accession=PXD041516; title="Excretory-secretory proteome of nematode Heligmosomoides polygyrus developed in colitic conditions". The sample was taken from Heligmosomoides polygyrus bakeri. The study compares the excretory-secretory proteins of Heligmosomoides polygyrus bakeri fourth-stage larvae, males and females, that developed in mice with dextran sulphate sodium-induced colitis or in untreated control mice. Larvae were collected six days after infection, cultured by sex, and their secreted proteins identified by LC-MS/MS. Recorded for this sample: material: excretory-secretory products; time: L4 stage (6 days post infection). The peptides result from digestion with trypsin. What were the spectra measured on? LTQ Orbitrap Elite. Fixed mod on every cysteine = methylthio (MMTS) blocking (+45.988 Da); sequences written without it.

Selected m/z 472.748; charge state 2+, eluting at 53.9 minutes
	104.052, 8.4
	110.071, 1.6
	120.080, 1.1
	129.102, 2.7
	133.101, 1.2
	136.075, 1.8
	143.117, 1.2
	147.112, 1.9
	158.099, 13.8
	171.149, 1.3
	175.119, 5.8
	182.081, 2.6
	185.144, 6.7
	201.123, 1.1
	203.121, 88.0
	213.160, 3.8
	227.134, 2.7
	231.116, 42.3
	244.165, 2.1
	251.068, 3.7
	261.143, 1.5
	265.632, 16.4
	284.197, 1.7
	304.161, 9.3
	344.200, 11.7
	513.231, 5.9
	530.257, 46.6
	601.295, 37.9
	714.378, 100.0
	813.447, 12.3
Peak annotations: {"104.052": "imm M", "175.119": "y(1)+", "203.121": "a(2)+", "213.160": "internal VL", "231.116": "b(2)+", "265.632": "y(4)++", "284.197": "internal VLA", "304.161": "y(2)+", "344.200": "b(3)+", "513.231": "y(4)-NH3+", "530.257": "y(4)+", "601.295": "y(5)+", "714.378": "y(6)+", "813.447": "y(7)+"}
Peptide candidates:
#1 MVLAPEER, 99%
Modified residues: none | Theoretical neutral mass: 943.4797 Da | Matched intensity: 89% | Backbone bonds with an ion: 6 of 7 | Protein: Peptidase_M13 domain-containing protein (HPBE_LOCUS12150, A0A183FV57) | Protein positions: 118-125 | Protein's organism: Heligmosomoides polygyrus | Measured neutral mass: 943.481 Da | Residues the ladder does not order: P5-E6